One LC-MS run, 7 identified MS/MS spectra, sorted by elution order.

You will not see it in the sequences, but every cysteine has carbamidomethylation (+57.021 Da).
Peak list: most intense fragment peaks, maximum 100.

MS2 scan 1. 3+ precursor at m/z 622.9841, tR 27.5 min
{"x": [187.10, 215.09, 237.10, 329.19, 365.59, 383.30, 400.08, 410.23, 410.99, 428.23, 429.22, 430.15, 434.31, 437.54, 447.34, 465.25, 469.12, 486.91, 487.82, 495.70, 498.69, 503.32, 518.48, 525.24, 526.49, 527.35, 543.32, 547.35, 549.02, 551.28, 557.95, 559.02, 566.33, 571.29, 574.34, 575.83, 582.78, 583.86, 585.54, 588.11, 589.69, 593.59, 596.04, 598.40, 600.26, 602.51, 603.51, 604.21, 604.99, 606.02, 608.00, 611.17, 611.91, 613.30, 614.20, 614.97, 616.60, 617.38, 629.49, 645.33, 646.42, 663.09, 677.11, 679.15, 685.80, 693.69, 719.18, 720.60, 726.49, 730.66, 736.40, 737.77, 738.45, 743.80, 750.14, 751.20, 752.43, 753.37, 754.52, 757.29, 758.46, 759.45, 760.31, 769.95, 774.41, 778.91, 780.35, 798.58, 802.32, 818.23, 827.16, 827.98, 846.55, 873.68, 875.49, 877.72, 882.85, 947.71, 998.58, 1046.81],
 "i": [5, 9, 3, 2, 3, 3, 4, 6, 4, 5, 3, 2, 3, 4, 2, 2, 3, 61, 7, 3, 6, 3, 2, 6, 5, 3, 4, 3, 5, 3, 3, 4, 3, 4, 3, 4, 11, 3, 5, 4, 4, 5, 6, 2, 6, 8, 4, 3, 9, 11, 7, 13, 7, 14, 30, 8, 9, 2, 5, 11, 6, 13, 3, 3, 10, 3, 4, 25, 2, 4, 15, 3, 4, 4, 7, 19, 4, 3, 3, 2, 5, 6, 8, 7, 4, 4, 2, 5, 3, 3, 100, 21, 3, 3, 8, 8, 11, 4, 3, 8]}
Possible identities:
- VDVAAAWGVESLPDQPGR	85%
Fragment matches:
mz,ion
329.19,y3
827.16,y16(2+)
215.09,b2

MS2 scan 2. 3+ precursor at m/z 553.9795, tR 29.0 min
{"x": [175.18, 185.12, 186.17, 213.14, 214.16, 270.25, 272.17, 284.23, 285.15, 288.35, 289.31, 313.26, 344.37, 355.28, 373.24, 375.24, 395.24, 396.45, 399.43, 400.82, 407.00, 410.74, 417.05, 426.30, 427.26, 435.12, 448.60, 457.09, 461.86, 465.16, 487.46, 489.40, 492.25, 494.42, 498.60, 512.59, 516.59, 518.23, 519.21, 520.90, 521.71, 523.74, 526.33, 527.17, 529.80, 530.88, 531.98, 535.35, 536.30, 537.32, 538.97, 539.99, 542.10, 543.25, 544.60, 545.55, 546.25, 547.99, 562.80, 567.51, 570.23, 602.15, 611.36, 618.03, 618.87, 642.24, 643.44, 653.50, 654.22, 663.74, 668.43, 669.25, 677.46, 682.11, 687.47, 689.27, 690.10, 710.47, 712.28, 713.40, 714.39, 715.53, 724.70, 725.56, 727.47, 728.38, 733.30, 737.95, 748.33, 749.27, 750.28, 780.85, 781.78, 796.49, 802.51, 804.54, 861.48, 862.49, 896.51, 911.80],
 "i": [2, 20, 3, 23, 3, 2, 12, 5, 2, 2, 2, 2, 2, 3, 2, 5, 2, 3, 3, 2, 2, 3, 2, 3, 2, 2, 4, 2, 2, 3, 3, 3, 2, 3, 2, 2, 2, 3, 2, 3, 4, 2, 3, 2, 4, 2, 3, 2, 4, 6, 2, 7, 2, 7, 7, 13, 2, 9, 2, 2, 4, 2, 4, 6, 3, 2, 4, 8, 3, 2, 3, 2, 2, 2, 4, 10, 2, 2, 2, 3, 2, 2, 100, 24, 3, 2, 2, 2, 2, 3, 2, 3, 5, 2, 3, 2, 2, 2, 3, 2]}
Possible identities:
- VIAAATHPVLSGPAAER	99%
Fragment matches:
mz,ion
175.18,y1
375.24,y3
543.25,y5
272.17,y5(2+)
687.47,y7
653.50,y13(2+)
689.27,y14(2+)
724.70,y15(2+)
213.14,b2
284.23,b3
355.28,b4
426.30,b5
185.12,a2
547.99,parent-H2O(3+)

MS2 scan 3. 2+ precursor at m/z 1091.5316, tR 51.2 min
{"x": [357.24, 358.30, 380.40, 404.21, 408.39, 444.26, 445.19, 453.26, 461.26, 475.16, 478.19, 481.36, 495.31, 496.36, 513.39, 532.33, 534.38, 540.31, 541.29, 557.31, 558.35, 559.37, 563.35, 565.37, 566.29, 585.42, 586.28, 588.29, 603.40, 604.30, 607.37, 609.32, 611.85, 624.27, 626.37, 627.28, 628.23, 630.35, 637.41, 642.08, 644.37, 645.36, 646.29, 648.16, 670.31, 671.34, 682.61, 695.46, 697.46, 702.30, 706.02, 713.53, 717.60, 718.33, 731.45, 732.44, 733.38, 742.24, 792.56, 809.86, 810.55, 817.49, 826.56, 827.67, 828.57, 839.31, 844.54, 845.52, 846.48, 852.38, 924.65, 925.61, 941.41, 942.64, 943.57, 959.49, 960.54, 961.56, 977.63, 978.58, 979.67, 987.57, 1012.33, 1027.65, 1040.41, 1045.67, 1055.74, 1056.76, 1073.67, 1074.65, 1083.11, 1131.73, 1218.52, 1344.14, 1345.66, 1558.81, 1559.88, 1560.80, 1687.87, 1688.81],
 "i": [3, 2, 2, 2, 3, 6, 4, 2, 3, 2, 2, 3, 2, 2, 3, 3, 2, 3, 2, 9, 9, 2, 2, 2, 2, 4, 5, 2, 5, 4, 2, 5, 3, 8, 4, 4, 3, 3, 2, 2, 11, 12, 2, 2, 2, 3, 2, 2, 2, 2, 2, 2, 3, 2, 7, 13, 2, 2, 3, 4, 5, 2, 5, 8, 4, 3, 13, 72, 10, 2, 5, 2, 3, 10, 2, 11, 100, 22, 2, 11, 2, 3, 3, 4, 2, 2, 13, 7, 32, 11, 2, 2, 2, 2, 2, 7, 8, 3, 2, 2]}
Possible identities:
- SAAHQEPMSIYELHLGGWR	99%
Fragment matches:
mz,ion
475.16,y4
588.29,y5
1558.81,y13
1687.87,y14
844.54,y14(2+)
624.27,b6
852.38,b8
478.19,b5-NH3
607.37,b6-NH3
845.52,b15-H2O(2+)
1559.88,y13 M+1
1688.81,y14 M+1

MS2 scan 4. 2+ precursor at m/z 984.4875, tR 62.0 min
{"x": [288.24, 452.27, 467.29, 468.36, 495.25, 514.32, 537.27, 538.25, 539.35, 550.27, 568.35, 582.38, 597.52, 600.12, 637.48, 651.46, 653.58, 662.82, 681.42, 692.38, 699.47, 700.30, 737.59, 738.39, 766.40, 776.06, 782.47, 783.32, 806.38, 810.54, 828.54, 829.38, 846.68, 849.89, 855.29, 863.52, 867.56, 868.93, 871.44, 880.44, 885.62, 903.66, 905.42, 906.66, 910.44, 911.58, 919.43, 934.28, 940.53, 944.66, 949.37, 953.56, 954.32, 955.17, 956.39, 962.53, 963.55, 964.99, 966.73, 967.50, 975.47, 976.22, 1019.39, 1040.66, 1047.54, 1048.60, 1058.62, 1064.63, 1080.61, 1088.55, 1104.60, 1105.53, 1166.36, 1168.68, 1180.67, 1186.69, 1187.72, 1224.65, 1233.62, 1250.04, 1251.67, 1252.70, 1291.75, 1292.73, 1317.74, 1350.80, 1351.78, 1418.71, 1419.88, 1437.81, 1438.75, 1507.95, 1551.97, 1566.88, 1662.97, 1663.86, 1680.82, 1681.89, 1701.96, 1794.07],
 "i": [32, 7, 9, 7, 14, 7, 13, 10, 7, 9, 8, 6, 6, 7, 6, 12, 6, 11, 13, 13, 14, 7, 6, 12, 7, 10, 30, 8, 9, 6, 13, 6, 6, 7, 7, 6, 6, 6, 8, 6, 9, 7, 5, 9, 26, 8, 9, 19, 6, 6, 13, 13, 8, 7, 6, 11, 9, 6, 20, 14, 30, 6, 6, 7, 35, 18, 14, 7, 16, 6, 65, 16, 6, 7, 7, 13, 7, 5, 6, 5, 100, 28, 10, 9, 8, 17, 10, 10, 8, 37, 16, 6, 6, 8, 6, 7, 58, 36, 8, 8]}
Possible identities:
- TGTGTLSVFGHQMTFDLR	99%
Fragment matches:
mz,ion
288.24,y2
550.27,y4
651.46,y5
782.47,y6
910.44,y7
1047.54,y8
1104.60,y9
1251.67,y10
1350.80,y11
1437.81,y12
776.06,y13(2+)
905.42,y16(2+)
934.28,y17(2+)
1058.62,b11
1186.69,b12
1317.74,b13
1418.71,b14
1680.82,b16
1794.07,b17
1233.62,y10-H2O
514.32,b6-NH3
699.47,b8-H2O
903.66,b10-H2O
1040.66,b11-H2O
1168.68,b12-H2O
1662.97,b16-H2O
1663.86,b16-NH3
975.47,parent-H2O(2+)
700.30,b8-H2O M+1
783.32,y6 M+1
911.58,y7 M+1
1048.60,y8 M+1
1105.53,y9 M+1
1187.72,b12 M+1
1252.70,y10 M+1
1351.78,y11 M+1
1438.75,y12 M+1
1681.89,b16 M+1

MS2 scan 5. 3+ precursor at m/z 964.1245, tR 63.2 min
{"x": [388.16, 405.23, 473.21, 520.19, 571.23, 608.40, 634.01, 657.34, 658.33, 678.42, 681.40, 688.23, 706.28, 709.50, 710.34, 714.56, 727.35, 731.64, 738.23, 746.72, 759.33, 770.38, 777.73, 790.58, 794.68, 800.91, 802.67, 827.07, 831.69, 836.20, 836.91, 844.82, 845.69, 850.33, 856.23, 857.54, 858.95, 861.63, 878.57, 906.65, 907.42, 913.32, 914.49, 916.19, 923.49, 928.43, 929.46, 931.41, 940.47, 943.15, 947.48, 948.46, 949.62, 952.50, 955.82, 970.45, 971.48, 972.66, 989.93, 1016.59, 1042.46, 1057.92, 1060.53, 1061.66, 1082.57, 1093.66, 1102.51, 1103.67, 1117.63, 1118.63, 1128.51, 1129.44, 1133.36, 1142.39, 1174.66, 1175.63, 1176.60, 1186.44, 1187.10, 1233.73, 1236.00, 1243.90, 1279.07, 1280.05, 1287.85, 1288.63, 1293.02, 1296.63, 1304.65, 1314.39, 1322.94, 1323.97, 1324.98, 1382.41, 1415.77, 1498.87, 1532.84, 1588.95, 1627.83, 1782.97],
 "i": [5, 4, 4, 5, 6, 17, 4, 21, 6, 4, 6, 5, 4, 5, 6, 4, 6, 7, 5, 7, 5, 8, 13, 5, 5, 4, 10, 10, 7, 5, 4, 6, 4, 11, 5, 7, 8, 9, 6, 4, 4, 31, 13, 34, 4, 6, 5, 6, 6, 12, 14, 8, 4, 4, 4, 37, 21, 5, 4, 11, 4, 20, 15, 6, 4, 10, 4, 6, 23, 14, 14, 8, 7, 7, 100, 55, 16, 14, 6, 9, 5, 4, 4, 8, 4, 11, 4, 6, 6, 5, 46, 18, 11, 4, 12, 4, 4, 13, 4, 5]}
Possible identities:
- VM[Oxidation]SADDAAGLIKDGDQIGFGGFTGSGYPK	99%
Fragment matches:
mz,ion
608.40,y6
709.50,y7
913.32,y9
970.45,y10
1117.63,y11
1174.66,y12
1287.85,y13
1415.77,y14
794.68,y16(2+)
916.19,y18(2+)
1057.92,y21(2+)
1128.51,y23(2+)
1186.44,y24(2+)
1243.90,y25(2+)
1322.94,y27(2+)
405.23,b4
520.19,b5
706.28,b7
947.48,b10
1060.53,b11
802.67,b16(2+)
858.95,b17(2+)
759.33,b8-H2O
1233.73,b26-H2O(2+)
914.49,y9 M+1
948.46,b10 M+1
971.48,y10 M+1
1061.66,b11 M+1
1118.63,y11 M+1
1175.63,y12 M+1

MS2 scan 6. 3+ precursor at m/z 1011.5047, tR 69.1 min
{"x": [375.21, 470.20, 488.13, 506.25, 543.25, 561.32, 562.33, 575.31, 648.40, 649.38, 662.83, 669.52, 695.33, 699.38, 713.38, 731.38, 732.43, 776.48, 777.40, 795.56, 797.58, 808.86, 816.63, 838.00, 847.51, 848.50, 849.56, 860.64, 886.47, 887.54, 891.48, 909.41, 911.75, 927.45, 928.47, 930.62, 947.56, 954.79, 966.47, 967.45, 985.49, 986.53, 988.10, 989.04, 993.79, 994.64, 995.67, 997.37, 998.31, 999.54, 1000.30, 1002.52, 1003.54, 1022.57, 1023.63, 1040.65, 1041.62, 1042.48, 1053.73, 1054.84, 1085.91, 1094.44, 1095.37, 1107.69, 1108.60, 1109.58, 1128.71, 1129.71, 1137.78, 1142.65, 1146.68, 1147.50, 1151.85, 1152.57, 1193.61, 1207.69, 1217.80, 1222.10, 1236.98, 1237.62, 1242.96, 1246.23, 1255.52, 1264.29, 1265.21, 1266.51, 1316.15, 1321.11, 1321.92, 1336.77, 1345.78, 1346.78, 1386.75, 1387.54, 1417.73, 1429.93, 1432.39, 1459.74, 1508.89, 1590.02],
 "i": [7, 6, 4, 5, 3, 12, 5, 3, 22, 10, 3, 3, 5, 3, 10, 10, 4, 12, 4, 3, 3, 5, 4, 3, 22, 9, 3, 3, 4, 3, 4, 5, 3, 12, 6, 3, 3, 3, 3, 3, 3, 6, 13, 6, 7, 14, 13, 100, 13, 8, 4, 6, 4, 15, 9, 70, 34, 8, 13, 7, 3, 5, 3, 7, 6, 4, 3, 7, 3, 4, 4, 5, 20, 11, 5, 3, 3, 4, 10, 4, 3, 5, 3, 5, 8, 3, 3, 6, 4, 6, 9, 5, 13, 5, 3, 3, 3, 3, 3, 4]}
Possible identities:
- TTDSTPQPVIPAQTSGDTQLFAQSWISR	99%
Fragment matches:
mz,ion
375.21,y3
561.32,y4
648.40,y5
776.48,y6
847.51,y7
994.64,y8
1107.69,y9
1508.89,y13
997.37,y18(2+)
1053.73,y19(2+)
1151.85,y21(2+)
1264.29,y23(2+)
506.25,b5
731.38,b7
927.45,b9
1040.65,b10
1137.78,b11
1236.98,b24(2+)
988.10,y18-H2O(2+)
713.38,b7-H2O
1022.57,b10-H2O
562.33,y4 M+1
649.38,y5 M+1
732.43,b7 M+1
777.40,y6 M+1
848.50,y7 M+1
928.47,b9 M+1
1023.63,b10-H2O M+1
1041.62,b10 M+1
1108.60,y9 M+1

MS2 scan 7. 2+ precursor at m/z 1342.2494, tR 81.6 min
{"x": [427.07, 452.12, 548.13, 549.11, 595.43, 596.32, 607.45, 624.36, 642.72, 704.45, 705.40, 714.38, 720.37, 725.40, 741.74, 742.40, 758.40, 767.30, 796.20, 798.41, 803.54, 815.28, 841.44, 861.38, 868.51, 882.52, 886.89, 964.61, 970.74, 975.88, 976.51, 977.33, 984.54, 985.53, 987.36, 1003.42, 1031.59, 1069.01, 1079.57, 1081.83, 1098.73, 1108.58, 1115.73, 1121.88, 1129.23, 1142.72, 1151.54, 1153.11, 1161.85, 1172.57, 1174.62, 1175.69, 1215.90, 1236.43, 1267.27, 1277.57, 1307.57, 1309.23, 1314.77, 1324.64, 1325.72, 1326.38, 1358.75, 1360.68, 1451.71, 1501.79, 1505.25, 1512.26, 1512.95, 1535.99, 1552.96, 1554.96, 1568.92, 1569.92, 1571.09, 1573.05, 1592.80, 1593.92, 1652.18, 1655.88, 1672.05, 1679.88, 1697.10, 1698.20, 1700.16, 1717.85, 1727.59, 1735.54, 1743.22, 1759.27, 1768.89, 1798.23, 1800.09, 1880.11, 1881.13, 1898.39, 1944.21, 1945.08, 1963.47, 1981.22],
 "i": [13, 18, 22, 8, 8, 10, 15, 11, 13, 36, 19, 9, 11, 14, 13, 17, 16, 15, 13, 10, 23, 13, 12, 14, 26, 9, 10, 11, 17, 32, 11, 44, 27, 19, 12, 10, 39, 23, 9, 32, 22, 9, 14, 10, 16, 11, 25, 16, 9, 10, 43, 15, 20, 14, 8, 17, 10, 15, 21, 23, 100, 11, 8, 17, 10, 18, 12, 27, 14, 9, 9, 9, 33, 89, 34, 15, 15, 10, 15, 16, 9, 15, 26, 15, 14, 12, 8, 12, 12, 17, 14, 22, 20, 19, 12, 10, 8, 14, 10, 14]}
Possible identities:
- LISIVNFVTQPIDLVDLVGVGAGMGR	90%
Fragment matches:
mz,ion
704.45,y8
803.54,y9
1031.59,y11
1358.75,y14
1568.92,y16
1697.10,y17
1129.23,y22(2+)
1115.73,b10
1325.72,b12
1880.11,y19-NH3
868.51,b8-H2O
970.74,b9-NH3
1098.73,b10-NH3
1535.99,b14-H2O
705.40,y8 M+1
1698.20,y17 M+1

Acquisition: In terms of species, the sample is from Cutibacterium granulosum DSM 20700. For digestion, trypsin was used. Instrument: Orbitrap Fusion Lumos, CID. Fragment m/z values are accurate only to about 0.5.